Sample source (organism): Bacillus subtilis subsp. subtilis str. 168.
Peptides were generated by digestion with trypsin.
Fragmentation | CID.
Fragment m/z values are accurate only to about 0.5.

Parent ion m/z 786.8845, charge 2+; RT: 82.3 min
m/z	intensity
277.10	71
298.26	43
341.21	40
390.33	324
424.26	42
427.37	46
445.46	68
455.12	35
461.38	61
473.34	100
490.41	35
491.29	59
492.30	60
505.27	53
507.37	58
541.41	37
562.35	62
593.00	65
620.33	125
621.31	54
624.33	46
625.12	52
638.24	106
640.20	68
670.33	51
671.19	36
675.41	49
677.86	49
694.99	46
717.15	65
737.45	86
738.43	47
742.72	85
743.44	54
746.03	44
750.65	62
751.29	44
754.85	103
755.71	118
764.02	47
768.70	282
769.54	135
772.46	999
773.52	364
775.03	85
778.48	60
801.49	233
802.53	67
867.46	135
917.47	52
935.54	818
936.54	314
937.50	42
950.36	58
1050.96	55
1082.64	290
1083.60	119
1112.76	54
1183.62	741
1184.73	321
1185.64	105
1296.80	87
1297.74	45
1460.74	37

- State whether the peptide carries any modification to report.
  Yes, it carries oxidation on M1.

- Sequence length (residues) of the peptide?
  13 amino acid residues.

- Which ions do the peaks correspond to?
  461.38: y4; 562.35: y5 +T; 675.41: y6 +L; 772.46: y7 +P; 935.54: y8 +Y; 1082.64: y9 +F; 1183.62: y10 +T; 1296.80: y11 +I; 277.10: b2 +M[Oxidation]E; 390.33: b3 +I; 491.29: b4 +T; 638.24: b5 +F; 801.49: b6 +Y; 917.47: y8-H2O; 473.34: b4-H2O; 620.33: b5-H2O; 773.52: y7 isotope; 802.53: b6 isotope; 936.54: y8 isotope; 1083.60: y9 isotope; 1184.73: y10 isotope; 1297.74: y11 isotope

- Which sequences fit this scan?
  - M[Oxidation]EITFYPLTDAQK (prob. 99%)

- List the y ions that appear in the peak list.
  y4, y5, y6, y7, y8, y9, y10 and y11.

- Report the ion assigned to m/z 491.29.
  m/z 491.29 = b4; the first 4 residues (MEIT), charge 1+.

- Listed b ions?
  b2, b3, b4, b5 and b6.

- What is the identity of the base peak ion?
  The annotation at m/z 772.46 is y7, which stands for the last 7 residues (PLTDAQK), charge 1+.